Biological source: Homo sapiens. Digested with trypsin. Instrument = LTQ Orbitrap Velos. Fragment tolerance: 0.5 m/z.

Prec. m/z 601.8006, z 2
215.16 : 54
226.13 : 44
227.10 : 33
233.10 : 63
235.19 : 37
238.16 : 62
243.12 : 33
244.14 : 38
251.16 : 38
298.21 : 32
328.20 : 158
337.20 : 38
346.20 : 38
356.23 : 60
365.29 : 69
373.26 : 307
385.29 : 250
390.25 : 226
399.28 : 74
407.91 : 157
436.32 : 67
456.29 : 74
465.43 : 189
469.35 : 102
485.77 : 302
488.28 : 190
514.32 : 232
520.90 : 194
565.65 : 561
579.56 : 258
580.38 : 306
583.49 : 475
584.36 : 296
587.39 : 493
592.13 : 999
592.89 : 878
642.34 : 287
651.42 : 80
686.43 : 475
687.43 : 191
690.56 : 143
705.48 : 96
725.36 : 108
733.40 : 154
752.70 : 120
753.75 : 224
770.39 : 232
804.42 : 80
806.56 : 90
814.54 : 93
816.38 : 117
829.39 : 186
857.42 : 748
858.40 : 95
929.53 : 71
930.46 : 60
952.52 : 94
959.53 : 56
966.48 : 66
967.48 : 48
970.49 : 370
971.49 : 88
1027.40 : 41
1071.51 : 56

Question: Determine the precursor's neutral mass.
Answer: It is 1201.587 Da, since (m/z − 1.00728) × 2 gives that value.

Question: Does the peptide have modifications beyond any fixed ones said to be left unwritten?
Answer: Yes - a heavy SILAC label on R10.

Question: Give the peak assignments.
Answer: b2-H2O = 215.16; b2 = 233.10; y2 = 238.16; b3-H2O = 328.20; b3 = 346.20; y3 = 385.29; y8^2+ = 485.77; y4 = 514.32; y5 = 642.34; y6 = 770.39; y7 = 857.42; y7 iso1 = 858.40; y8-H2O = 952.52; y8 = 970.49; y8 iso1 = 971.49; y9 = 1071.51

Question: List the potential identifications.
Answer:
- MTISQQEFGR[Label:13C(6)]: near certain

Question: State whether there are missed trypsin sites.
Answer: There are none.

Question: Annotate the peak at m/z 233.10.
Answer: The peak at m/z 233.10 is assigned to b2, which represents the first 2 residues (MT), charge 1+.

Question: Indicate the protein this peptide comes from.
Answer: 26S proteasome non-ATPase regulatory subunit 4 (PSMD4, P55036), residues 263 to 272.

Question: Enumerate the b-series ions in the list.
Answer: b2 and b3.